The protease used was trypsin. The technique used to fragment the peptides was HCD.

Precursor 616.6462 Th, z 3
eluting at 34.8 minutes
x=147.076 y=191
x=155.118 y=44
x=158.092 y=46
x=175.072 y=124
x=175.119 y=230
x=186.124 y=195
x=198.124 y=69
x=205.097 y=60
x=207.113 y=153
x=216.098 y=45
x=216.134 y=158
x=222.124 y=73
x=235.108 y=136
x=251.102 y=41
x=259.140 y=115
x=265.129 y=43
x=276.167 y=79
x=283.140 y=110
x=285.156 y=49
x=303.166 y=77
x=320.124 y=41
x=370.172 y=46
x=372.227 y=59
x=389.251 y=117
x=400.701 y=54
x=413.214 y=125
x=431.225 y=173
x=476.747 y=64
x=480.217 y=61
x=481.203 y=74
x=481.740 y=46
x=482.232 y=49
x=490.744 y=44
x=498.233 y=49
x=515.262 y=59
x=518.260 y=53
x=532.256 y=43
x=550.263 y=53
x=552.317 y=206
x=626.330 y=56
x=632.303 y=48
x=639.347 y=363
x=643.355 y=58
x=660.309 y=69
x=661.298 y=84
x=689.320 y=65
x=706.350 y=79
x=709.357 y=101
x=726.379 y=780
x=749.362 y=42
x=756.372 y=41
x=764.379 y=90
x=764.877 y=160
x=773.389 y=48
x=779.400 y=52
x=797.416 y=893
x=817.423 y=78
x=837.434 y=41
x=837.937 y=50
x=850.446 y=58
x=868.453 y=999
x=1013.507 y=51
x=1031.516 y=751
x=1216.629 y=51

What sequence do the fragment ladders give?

The precursor's neutral mass is 1846.917 Da, given m/z 616.6462 and charge 3+.

The y series is read from the C-terminus and starts from water plus a proton (19.018):
y1 175.119: +156.101 = R
y2 276.167: +101.048 = T
y3 389.251: +113.084 = L/I
y4 552.317: +163.066 = Y
y5 639.347: +87.030 = S
y6 726.379: +87.032 = S
y7 797.416: +71.037 = A
y8 868.453: +71.037 = A
y9 1031.516: +163.063 = Y
y11 1216.629: +185.113 = tentatively G + K, order unknown
Subtract the last y ion from the whole peptide (MH+): 631.30 = an unassigned stretch

The b series is read from the N-terminus and starts from a proton (1.007):
b2 175.072: +174.065 = tentatively A + C, or S + S, order unknown
b3 303.166: +128.094 = K
b4 431.225: +128.059 = Q
b5 518.260: +87.035 = S
b6 632.303: +114.043 = N
b7 689.320: +57.017 = G
b8 817.423: +128.103 = K

Combined: [174.065]KQSNGKYAASSYLTR. These steps give only the mass of each gap. Read L as L or I.

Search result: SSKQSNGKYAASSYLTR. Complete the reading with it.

174.065: SS, 174.064 by calculation
The peptide's calculated mass is 1846.917 Da.

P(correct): 99%
Ion assignments:
mz,ion
175.119,y1
276.167,y2
389.251,y3
552.317,y4
639.347,y5
726.379,y6
797.416,y7
868.453,y8
1031.516,y9
1216.629,y11
709.357,y13++
773.389,y14++
837.434,y15++
175.072,b2
303.166,b3
431.225,b4
518.260,b5
632.303,b6
689.320,b7
817.423,b8
490.744,b9++
158.092,y1-NH3
259.140,y2-NH3
372.227,y3-NH3
186.124,y3-H2O++
779.400,y7-H2O
850.446,y8-H2O
1013.507,y9-H2O
764.379,y14-H2O++
764.877,y14-NH3++
285.156,b3-H2O
413.214,b4-H2O
207.113,b4-H2O++
400.701,b8-NH3++
481.740,b9-H2O++
482.232,b9-NH3++
147.076,a2
198.124,SK-H2O internal
216.098,QS internal
216.134,SK internal
235.108,YA internal
251.102,SY internal
837.937,y15++ 13C